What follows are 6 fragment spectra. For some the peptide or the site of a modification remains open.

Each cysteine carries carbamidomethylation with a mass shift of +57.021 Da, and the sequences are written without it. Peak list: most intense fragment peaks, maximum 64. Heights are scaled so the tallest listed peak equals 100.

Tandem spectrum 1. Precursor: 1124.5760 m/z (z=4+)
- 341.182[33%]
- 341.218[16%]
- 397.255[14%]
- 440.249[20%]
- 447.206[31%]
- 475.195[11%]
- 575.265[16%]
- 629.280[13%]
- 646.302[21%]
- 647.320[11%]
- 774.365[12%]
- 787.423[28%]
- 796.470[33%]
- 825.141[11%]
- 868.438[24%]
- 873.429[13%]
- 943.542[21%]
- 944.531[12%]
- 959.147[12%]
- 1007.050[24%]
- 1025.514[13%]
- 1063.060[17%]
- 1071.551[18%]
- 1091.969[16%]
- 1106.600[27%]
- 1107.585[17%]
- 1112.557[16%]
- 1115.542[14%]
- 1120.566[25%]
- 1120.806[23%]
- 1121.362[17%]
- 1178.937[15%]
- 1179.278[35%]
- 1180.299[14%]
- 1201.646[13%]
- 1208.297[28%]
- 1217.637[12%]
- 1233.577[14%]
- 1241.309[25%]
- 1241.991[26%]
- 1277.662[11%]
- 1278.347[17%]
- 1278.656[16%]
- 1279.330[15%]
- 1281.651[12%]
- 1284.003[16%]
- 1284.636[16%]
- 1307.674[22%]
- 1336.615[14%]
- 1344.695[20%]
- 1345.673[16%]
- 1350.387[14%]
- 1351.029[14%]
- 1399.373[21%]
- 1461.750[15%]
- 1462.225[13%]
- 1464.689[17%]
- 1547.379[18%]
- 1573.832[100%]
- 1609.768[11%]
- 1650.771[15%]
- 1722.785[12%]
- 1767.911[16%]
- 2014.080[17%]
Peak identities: nothing assigned
Match: none found

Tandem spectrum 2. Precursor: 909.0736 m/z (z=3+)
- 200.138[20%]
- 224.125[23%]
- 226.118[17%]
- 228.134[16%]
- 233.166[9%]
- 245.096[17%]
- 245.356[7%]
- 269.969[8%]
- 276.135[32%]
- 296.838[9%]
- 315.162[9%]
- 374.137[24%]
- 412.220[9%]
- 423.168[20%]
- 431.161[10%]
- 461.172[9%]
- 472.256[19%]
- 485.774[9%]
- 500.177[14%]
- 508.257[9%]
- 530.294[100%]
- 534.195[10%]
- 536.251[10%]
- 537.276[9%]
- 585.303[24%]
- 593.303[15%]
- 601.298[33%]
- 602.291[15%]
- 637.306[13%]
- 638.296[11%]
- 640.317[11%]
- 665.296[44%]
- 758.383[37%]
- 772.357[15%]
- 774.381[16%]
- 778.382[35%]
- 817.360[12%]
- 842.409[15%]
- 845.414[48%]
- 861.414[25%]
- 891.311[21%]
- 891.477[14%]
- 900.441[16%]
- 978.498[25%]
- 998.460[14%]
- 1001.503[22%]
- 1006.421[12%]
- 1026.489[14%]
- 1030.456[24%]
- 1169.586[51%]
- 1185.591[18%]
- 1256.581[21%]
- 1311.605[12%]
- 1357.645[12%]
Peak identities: nothing assigned
Match: none found

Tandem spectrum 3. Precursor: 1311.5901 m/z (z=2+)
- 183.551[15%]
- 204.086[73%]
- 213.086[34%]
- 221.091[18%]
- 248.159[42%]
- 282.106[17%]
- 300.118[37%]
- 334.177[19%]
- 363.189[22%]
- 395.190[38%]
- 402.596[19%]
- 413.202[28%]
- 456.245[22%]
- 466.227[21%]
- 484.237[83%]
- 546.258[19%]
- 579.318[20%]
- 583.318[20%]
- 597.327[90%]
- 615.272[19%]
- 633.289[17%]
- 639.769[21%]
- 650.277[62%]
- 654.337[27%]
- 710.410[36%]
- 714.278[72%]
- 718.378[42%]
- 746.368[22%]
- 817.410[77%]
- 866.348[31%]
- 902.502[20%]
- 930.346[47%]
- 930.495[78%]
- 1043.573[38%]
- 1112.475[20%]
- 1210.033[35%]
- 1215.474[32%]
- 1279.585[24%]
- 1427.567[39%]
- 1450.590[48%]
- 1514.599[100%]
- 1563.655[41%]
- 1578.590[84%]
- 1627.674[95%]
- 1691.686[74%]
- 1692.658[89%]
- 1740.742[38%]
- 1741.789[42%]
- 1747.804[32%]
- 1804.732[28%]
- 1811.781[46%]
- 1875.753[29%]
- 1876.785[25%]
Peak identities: 248.159 (y2 +TK); 363.189 (y3 +D); 714.278 (y6 +GM[Oxidation]M[Oxidation]); 930.346 (y8 +TD); 1215.474 (y11 +GEV); 1578.590 (y14 +SEM[Oxidation]); 1691.686 (y15 +L); 1804.732 (y16 +I); 1875.753 (y17 +A); 221.091 (b2 +YG); 334.177 (b3 +L); 546.258 (b5 +PD); 633.289 (b6 +S); 746.368 (b7 +L); 817.410 (b8 +A); 930.495 (b9 +I); 1043.573 (b10 +L); 650.277 (y6-CH4SO); 866.348 (y8-CH4SO); 1427.567 (y13-CH4SO); 1514.599 (y14-CH4SO); 1627.674 (y15-CH4SO); 1740.742 (y16-CH4SO); 1811.781 (y17-CH4SO); 413.202 (b4-H2O); 615.272 (b6-H2O); 718.378 (a7); 902.502 (a9); 282.106 (int. PDS-H2O); 300.118 (int. PDS); 484.237 (int. PDSLA); 597.327 (int. PDSLAI); 1876.785 (y17 isotope)
Match: YGLPDSLAILSEM[Oxidation]GEVTDGM[Oxidation]M[Oxidation]DTK with an M+1 precursor
Conf.: secure
Modifications: oxidation on M13, oxidation on M20 and oxidation on M21; From protein: PAT complex subunit CCDC47 (CCDC47, Q96A33); Residues whose order the peaks leave open: Y1-G2, P4-D5, S11-M13, G14-V16, T17-D18, G19-M21, T23-K24

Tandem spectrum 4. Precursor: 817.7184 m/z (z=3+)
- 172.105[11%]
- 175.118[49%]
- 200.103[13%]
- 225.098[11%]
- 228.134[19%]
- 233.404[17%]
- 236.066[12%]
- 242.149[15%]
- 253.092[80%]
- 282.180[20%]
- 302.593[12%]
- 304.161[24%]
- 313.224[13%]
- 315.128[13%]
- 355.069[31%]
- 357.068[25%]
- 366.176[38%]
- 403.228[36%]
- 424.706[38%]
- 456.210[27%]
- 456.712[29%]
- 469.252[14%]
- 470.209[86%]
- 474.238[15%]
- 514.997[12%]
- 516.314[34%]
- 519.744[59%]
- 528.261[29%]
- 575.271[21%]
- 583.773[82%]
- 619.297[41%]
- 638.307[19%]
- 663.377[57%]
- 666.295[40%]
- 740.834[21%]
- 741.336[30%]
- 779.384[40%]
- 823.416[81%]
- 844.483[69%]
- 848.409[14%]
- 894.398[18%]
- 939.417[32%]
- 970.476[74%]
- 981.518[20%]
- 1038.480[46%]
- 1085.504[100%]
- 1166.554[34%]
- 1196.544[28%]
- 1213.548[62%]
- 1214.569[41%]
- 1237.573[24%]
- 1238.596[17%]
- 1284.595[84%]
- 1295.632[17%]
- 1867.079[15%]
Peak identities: 175.118 (y1 +R); 304.161 (y2 +E); 403.228 (y3 +V); 516.314 (y4 +L); 663.377 (y5 +F); 823.416 (y6 +C); 970.476 (y7 +F); 1085.504 (y8 +D); 1213.548 (y9 +Q); 1284.595 (y10 +A); 253.092 (b2 +DH); 366.176 (b3 +L); 666.295 (b5 +YH); 779.384 (b6 +L); 939.417 (b7 +C); 470.209 (b7++); 1038.480 (b8 +V); 519.744 (b8++); 1166.554 (b9 +Q); 583.773 (b9++); 1237.573 (b10 +A); 619.297 (b10++); 740.834 (b12++ +QD); 894.398 (b14++ +FC); 1196.544 (y9-NH3); 225.098 (a2); 638.307 (a5); 172.105 (int. QA-CO); 200.103 (int. QA); 228.134 (int. VQ); 315.128 (int. AQD); 741.336 (b12++ isotope); 1214.569 (y9 isotope); 1238.596 (b10 isotope)
Match: DHLYHLCVQAQDFCFLVER with an M+1 precursor
Conf.: secure
Modifications: only the fixed ones; From protein: Golgi-specific brefeldin A-resistance guanine nucleotide exchange factor 1 (GBF1, Q92538); Residues whose order the peaks leave open: D1-H2, Y4-H5

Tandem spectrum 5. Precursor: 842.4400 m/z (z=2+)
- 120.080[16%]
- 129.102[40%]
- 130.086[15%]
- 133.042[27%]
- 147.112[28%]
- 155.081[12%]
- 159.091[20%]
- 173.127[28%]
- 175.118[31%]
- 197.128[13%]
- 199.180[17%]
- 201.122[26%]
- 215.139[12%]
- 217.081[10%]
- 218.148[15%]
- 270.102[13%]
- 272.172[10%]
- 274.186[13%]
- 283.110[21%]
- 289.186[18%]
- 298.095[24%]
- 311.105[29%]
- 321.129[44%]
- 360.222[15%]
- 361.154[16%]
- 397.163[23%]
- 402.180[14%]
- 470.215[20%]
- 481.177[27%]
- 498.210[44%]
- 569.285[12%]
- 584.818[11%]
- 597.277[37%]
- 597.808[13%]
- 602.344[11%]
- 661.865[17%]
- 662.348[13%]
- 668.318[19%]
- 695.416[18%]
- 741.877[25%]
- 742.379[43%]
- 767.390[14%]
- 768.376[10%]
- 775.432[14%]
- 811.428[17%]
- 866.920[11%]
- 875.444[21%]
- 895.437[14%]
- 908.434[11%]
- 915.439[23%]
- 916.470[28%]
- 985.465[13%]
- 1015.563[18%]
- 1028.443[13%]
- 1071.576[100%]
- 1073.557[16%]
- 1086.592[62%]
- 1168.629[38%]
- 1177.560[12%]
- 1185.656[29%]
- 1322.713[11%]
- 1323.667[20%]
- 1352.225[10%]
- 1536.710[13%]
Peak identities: 147.112 (y1 +K); 218.148 (y2 +A); 289.186 (y3 +A); 360.222 (y4 +A); 602.344 (y6 +LE); 916.470 (y8 +QW); 1015.563 (y9 +V); 1086.592 (y10 +A); 1185.656 (y11 +V); 1322.713 (y12 +H); 661.865 (y12++); 741.877 (y13++ +C); 201.122 (b2 +TV); 361.154 (b3 +C); 498.210 (b4 +H); 597.277 (b5 +V); 668.318 (b6 +A); 767.390 (b7 +V); 895.437 (b8 +Q); 597.808 (b10++ +WL); 1323.667 (b11 +E); 129.102 (y1-H2O); 130.086 (y1-NH3); 1168.629 (y11-NH3); 584.818 (y11-NH3++); 1177.560 (b10-NH3); 173.127 (a2); 470.215 (a4); 569.285 (a5); 270.102 (int. CH-CO); 298.095 (int. CH); 397.163 (int. VCH); 133.042 (immonium C(cam)); 159.091 (immonium W); 742.379 (y13++ isotope)
Match: TVCHVAVQWLEAAAK with an M+1 precursor
Conf.: secure
Modifications: only the fixed ones; From protein: Kelch repeat and BTB domain-containing protein 7 (KBTBD7, Q8WVZ9); Residues whose order the peaks leave open: T1-V2

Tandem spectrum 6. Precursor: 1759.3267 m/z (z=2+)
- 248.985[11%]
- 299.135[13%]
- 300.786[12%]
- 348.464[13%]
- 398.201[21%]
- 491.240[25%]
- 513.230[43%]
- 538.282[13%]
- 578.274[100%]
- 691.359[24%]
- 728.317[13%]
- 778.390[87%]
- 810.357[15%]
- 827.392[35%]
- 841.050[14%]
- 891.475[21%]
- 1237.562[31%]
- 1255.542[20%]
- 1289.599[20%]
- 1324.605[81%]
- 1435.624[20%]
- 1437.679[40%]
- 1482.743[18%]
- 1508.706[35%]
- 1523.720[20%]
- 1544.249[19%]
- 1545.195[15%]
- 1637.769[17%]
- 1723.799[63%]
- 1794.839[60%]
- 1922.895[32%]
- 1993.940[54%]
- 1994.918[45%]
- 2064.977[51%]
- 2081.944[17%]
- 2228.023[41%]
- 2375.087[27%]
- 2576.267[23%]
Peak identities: 491.240 (y4); 578.274 (y5 +S); 691.359 (y6 +I); 778.390 (y7 +S); 891.475 (y8 +I); 1237.562 (y11 +GCE); 1324.605 (y12 +S); 1437.679 (y13 +L); 1508.706 (y14 +A); 1723.799 (y16 +SQ); 1794.839 (y17 +A); 1922.895 (y18 +Q); 1993.940 (y19 +A); 2064.977 (y20 +A); 2228.023 (y21 +Y); 2375.087 (y22 +F); 1544.249 (y29++); 728.317 (b7); 827.392 (b8 +V); 1289.599 (b12); 1523.720 (b14 +YA); 810.357 (b8-NH3); 1435.624 (b13-NH3); 299.135 (int. PSN); 398.201 (int. PSNV); 513.230 (int. PSNVD); 1994.918 (y19 isotope)
Match: SNLDPSNVDSLFYAAQASQALSGCEISISNETK with an M+1 precursor
Conf.: secure
Modifications: only the fixed ones; From protein: Dolichyl-diphosphooligosaccharide--protein glycosyltransferase subunit 2 (RPN2, P04844); Residues whose order the peaks leave open: S1-D4, P5-N7, D9-L11, S18-Q19, G23-E25, N30-K33

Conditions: Sample origin: Homo sapiens. The study asks how the atypical GPCR GPR143 controls ESCRT-dependent exosome biogenesis and exosome cargo in cancer cells. Proteins from either purified exosomes or GPR143-FLAG immunoprecipitates were separated by SDS gel, sliced and analysed by LC-MS/MS. The runs appear to compare GPR143-overexpressing samples (O) with vector controls (V), two samples each cut into nine gel slices. The measurements were made on Q Exactive.